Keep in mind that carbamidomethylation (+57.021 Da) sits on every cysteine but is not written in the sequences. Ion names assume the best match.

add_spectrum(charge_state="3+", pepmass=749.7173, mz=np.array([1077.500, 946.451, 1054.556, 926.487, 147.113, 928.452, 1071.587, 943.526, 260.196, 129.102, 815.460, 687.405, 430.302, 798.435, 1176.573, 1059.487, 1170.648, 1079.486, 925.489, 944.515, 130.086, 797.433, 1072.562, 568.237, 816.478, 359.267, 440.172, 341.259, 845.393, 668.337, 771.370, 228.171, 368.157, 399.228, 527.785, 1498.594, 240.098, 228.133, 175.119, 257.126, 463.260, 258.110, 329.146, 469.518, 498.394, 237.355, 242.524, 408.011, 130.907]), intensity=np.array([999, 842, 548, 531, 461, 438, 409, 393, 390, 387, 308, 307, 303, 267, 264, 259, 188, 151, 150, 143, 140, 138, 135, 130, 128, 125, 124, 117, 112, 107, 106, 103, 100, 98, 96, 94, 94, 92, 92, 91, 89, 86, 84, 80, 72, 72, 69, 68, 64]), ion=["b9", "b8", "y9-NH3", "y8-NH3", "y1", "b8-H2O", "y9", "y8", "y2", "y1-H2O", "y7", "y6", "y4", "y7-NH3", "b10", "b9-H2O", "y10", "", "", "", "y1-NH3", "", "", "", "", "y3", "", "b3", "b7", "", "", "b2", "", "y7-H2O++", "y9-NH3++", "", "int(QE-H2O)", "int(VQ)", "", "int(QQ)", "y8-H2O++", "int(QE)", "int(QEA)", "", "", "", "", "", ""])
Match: VKIEEMN[+0.9840]TMVQQQQEAVIK
Confidence: strong, 90%
Mods: deamidation on N7 | Molecular formula: C95H163N25O33S2 | Intensity explained: 81% | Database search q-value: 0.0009 | Protein: V-type proton ATPase subunit G (LOC113493730, A0A7E5VH41) | Protein's organism: Trichoplusia ni | Measured neutral mass: 2246.130 Da

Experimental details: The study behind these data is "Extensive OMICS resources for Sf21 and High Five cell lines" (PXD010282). Species in the dataset: Spodoptera frugiperda and Trichoplusia ni. Recorded for this sample: strain: High Five; material: cells; extract: tryptic peptides, high pH reversed-phase prefractionated; method: MaxQuant Andromeda peak list, HCD FTMS. enzyme=trypsin. The software merged each recognised isotope cluster into one peak at charge 1.